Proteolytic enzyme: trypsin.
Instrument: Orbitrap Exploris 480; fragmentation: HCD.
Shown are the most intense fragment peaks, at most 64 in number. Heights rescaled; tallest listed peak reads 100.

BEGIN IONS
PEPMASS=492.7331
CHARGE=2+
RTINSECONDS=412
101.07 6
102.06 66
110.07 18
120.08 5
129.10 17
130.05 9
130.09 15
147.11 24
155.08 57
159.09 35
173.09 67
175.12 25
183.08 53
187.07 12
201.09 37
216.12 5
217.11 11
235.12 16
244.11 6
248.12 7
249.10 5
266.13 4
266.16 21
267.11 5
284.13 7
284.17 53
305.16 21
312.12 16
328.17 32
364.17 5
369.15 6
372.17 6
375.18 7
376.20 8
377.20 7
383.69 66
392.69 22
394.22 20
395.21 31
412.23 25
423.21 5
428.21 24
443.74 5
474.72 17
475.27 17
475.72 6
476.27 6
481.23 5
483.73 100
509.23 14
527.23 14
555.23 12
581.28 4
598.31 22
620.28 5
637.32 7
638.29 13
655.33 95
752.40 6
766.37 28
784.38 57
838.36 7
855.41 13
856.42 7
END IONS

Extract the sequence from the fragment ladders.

The neutral mass of the precursor (m/z 492.7331, 2+) is 983.452 Da.

y series | from C-terminus | start H2O + H+ (19.018):
y1 147.11: +128.09 = K
y2 284.17: +137.06 = H
y3 412.23: +128.06 = Q
y4 598.31: +186.08 = W
y5 655.33: +57.02 = G
y6 784.38: +129.05 = E
y7 855.41: +71.03 = A
The whole peptide (MH+) lies 129.05 above the last y ion, matching E

b ions read from the N-terminal end; the starting point is a proton (1.007):
b2 201.09: +200.08 = a gap that could be A + E
b ion 838.36: +637.27 = a stretch of undetermined residues
Remaining mass between the last b ion and MH+ - H2O: 128.09 = K

For the matched peptide, EAEGWQHK, the calculated mass is 983.446 Da.

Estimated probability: 99%
Explained peaks:
- y1, 147.11
- y2, 284.17
- y3, 412.23
- y4, 598.31
- y5, 655.33
- y5^2+, 328.17
- y6, 784.38
- y6^2+, 392.69
- y7, 855.41
- y7^2+, 428.21
- b2, 201.09
- b7, 838.36
- y1-18, 129.10
- y1-17, 130.09
- y2-18, 266.16
- y3-18, 394.22
- y3-17, 395.21
- y6-18, 766.37
- y6-18^2+, 383.69
- b2-18, 183.08
- b3-18, 312.12
- b4-18, 369.15
- a1, 102.06
- a2, 173.09
- p-18^2+, 483.73
- int EG, 187.07
- int GW-28, 216.12
- int GW, 244.11
- int QH, 266.13
- int GWQ, 372.17
- int GWQH, 509.23
- immonium Q, 101.07
- immonium H, 110.07
- immonium W, 159.09